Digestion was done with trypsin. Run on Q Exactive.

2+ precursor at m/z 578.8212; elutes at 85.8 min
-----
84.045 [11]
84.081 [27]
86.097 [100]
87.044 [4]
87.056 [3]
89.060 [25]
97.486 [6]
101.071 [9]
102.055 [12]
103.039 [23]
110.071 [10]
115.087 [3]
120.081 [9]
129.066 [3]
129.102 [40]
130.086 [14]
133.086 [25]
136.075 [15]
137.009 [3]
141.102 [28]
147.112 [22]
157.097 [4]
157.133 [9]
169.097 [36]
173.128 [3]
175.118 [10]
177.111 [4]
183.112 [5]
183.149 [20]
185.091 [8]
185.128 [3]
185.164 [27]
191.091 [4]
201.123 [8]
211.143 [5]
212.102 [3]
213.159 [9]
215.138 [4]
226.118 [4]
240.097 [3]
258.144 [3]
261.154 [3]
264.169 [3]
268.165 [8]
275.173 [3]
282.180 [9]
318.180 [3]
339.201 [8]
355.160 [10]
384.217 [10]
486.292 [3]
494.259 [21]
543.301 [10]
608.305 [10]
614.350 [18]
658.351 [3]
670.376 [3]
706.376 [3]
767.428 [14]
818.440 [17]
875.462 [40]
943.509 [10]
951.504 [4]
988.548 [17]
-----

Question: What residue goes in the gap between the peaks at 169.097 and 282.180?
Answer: With a residue mass of 113.084, leucine or isoleucine (L/I) matches the gap of 113.083.

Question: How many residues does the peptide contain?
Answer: It has 11 residues.

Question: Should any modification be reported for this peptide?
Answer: No, none to report.

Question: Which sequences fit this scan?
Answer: APLGPLNPSYK [99%]

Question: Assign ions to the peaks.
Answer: 84.081 [Imm-K-17], 86.097 [Imm-L/I], 87.056 [Imm-N], 129.102 [y1-18], 130.086 [y1-17], 136.075 [Imm-Y], 141.102 [a2], 147.112 [y1], 157.097 [internal PS-28], 169.097 [b2], 183.149 [internal PL-28], 185.091 [internal PS], 211.143 [internal PL], 212.102 [internal NP], 264.169 [b3-18], 268.165 [internal PLG], 282.180 [b3], 339.201 [b4], 494.259 [y4], 543.301 [y10^2], 608.305 [y5], 818.440 [y7], 875.462 [y8], 988.548 [y9]

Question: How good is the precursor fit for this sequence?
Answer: m/z calculated: 578.8217. Resulting error: -0.8 ppm.

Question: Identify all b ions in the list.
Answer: b2, b3 and b4.

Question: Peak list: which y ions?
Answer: y1, y4, y5, y7, y8, y9 and y10.

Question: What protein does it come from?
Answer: MAP7 domain containing 2 (MAP7D2, F7B4Y3, Macaca mulatta), residues 247 to 257; it is shared, with other genes numbering 1.